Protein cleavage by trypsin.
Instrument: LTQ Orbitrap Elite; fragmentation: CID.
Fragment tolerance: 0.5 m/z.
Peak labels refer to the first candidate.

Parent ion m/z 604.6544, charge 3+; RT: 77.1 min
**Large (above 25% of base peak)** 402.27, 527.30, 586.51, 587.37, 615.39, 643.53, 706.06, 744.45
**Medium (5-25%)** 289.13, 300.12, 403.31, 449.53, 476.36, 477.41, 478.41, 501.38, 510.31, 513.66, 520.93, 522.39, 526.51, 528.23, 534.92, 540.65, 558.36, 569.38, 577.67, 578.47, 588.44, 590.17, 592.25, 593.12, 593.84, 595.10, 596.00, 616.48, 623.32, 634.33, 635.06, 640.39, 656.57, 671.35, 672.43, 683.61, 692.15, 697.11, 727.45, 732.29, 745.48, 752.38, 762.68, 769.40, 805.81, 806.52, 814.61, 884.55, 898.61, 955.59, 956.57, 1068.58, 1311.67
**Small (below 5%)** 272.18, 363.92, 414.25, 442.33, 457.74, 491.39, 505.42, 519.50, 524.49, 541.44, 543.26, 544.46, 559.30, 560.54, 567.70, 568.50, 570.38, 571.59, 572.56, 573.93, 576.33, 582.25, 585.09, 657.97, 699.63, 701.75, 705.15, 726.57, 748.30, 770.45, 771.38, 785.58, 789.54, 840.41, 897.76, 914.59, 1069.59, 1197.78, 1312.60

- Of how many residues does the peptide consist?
  It has 16 residues.

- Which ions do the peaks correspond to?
  y2	289.13
b3	300.12
y3	402.27
y3 iso1	403.31
b4	414.25
y8²⁺	457.74
y4	501.38
b5-NH3	510.31
y9²⁺	522.39
b5	527.30
b5 iso1	528.23
y10²⁺	586.51
y5	615.39
y5 iso1	616.48
b6-NH3	623.32
b6	640.39
y11²⁺	643.53
b12²⁺	656.57
b13-H2O²⁺	697.11
b13²⁺	706.06
y6-NH3	727.45
y6	744.45
y6 iso1	745.48
b7-NH3	752.38
b14²⁺	762.68
b7	769.40
b7 iso1	770.45
y14²⁺	814.61
b8	898.61
y8	914.59
b9	955.59
b9 iso1	956.57
b10	1068.58
b10 iso1	1069.59
b12	1311.67
b12 iso1	1312.60

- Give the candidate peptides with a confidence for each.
  ALDNILEEGIENVLNR
Certainty: 0.99
Other contenders: none